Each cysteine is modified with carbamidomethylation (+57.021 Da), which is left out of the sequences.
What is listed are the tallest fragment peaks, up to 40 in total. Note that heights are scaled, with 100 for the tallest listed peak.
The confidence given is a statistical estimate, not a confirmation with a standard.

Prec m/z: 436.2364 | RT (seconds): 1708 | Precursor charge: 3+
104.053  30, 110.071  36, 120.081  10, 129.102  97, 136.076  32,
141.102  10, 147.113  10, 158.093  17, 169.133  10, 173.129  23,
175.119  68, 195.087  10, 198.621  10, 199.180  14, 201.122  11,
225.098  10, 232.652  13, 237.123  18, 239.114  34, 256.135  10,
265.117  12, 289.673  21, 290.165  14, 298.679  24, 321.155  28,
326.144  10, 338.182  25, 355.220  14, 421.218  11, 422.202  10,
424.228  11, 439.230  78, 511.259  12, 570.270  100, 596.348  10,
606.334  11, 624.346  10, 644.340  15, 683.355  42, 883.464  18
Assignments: 104.053 -> M immonium, 110.071 -> H immonium, 136.076 -> Y immonium, 158.093 -> y1-NH3, 173.129 -> SL-CO internal, 175.119 -> y1, 201.122 -> SL internal, 225.098 -> HS internal, 237.123 -> TY-CO internal, 239.114 -> TH internal, 256.135 -> b5^2+, 265.117 -> TY internal, 321.155 -> y2-NH3, 326.144 -> THS internal, 338.182 -> y2, 421.218 -> y3-H2O, 422.202 -> y3-NH3, 424.228 -> b4, 439.230 -> y3, 511.259 -> b5, 570.270 -> y4, 596.348 -> a6, 606.334 -> b6-H2O, 624.346 -> b6, 683.355 -> y5, 883.464 -> y7
Top candidate: GKTHSLLMTYR (confident, 98%)
Calculated mass: 1305.6863 Da
Cleavages seen: 7 of 10
From protein: Integrin beta (DPMN_058430, A0A9D4C1R3)
Position in protein: 107-117
Order not shown by the fragments: G1-H4

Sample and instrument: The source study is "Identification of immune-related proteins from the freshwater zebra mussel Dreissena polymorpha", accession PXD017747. Sample from Dreissena polymorpha. Enzymatic digestion was performed using trypsin. Acquisition instrument: Q Exactive HF.